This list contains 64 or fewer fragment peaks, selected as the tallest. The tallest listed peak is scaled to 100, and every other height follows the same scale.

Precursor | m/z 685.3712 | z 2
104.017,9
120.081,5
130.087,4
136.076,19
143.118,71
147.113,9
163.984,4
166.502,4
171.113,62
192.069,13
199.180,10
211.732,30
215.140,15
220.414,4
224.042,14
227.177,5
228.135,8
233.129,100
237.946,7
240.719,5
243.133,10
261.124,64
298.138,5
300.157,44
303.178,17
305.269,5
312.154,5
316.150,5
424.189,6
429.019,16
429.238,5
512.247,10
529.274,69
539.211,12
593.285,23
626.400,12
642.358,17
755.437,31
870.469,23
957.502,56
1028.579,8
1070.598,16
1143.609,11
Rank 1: GIEISN[+0.9840]LLPEQR
Conf.: 99%
Modifications: deamidation on N6
Mass error: +2.2 ppm
Protein match: Pyridoxal 5'-phosphate synthase subunit PdxS (pdxS, P37527)
Residues: 277-288
Taxon: Bacillus subtilis
Observed mass: 1368.728 Da
Fragment ions: 303.178 -> y2+ | 529.274 -> y4+ | 642.358 -> y5+ | 755.437 -> y6+ | 870.469 -> y7+ | 957.502 -> y8+ | 171.113 -> b2+ | 300.157 -> b3+ | 512.247 -> y4-NH3+ | 143.118 -> a2+ | 199.180 -> internal-LL-CO | 215.140 -> internal-IE-CO | 227.177 -> internal-LL | 243.133 -> internal-IE | 298.138 -> internal-ISN[+0.9840]-H2O | 316.150 -> internal-ISN[+0.9840] | 429.238 -> internal-ISN[+0.9840]L

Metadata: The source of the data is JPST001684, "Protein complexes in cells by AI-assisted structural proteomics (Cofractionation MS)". Sample origin: Bacillus subtilis subsp. subtilis str. 168. The sample: strain: 168. Enzyme: trypsin. MS used: Q Exactive.